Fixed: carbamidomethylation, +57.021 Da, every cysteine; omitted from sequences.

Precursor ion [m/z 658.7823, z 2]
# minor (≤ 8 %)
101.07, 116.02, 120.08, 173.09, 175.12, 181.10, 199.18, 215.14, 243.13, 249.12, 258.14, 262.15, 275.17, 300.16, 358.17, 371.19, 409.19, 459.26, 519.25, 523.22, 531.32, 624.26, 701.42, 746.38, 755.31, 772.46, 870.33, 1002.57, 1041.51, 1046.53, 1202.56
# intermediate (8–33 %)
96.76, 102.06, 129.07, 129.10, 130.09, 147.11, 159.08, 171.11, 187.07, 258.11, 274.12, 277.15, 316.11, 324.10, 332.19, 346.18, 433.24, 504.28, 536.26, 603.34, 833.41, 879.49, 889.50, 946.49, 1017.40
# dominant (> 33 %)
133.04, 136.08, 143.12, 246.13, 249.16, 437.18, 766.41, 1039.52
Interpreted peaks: E immonium = 102.06, F immonium = 120.08, y1-H2O = 129.10, y1-NH3 = 130.09, C(cam) immonium = 133.04, a2 = 143.12, y1 = 147.11, b2 = 171.11, y2-H2O = 258.14, b3 = 300.16, y4 = 523.22, y5 = 624.26, y6 = 755.31, y7 = 870.33, y8 = 1017.40
Top candidate: GLEFDMTSCEK (fairly high)
PTMs: only the fixed ones | Chemical formula: C54H85N13O21S2 | Calculated mass: 1315.5424 Da | Error: +5.8 ppm | Cleavages seen: 7 of 10 | Protein match: Uncharacterized protein (TRIADDRAFT_60038, B3S747)
Likely also present: LYCIYVATGQK, 2+, precursor 658.34. Ions: y2 = 275.17, b2 = 277.15, y3 = 332.19, y4 = 433.24, b3 = 437.18, y5 = 504.28, y6 = 603.34, y7 = 766.41, y8 = 879.49, y9 = 1039.52

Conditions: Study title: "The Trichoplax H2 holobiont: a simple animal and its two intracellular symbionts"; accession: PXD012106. Source organism: Trichoplax sp. H2. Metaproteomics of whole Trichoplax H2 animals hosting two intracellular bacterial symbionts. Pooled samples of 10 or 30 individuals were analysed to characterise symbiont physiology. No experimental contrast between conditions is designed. Recorded for this sample: material: whole animals. The peptides come from proteins digested with trypsin. The instrument was Q Exactive, and the fragmentation method was HCD.